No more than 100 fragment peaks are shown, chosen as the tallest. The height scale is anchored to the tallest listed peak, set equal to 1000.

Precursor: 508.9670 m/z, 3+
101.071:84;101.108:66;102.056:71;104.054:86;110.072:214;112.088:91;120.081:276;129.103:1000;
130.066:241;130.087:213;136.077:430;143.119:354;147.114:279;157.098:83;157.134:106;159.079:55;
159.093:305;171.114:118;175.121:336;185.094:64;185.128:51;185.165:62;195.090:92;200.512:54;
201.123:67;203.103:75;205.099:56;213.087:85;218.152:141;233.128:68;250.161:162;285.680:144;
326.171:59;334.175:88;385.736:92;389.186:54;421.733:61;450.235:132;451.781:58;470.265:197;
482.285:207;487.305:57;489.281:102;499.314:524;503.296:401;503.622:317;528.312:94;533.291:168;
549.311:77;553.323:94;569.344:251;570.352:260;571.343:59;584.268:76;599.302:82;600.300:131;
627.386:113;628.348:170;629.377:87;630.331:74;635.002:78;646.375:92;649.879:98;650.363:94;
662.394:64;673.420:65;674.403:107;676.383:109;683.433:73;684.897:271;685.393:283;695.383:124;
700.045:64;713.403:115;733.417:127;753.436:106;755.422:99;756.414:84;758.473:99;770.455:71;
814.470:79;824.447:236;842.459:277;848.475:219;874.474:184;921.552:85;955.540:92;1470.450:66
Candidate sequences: {"RLAEVWSLAPARR": 0.99}
Modifications: none
Elemental formula: C68H113N23O17
Theoretical neutral mass: 1523.8685 Da
Explained intensity: 39%
Backbone bonds with an ion: 9 of 12
From protein: Dihydroorotase (pyrC, A0A8S0W549)
Protein positions: 356-368
Fragment matches: 499.314: y4, 503.296: parent-17^3+, 175.121: y1, 159.093: immonium W, 685.393: y12^2+ isotope, 842.459: b7, 684.897: y12^2+, 570.352: y5, 569.344: b5, 824.447: b7-18, 482.285: y4-17, 470.265: b4, 628.348: y11^2+, 250.161: y4^2+, 285.680: y5^2+, 676.383: y12-17^2+, 753.436: y7-17, 755.422: b6, 553.323: y5-17, 528.312: y9^2+, 955.540: b8, 385.736: y7^2+, 112.088: immonium R-17, 683.433: y6, 102.056: immonium E, 770.455: y7, 421.733: b7^2+

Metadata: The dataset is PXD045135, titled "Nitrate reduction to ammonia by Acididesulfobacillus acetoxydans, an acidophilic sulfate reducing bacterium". Species sampled: Acididesulfobacillus acetoxydans. Recorded for this sample: strain: DSM 29876; material: cells; medium: anoxic basal medium with glycerol and yeast extract; time: mid-exponential phase; treatment: nitrate as electron acceptor (20 mM nitrate). Enzyme used for proteolysis: trypsin. The mass spectrometer used was Orbitrap Exploris 480, with HCD as the fragmentation method.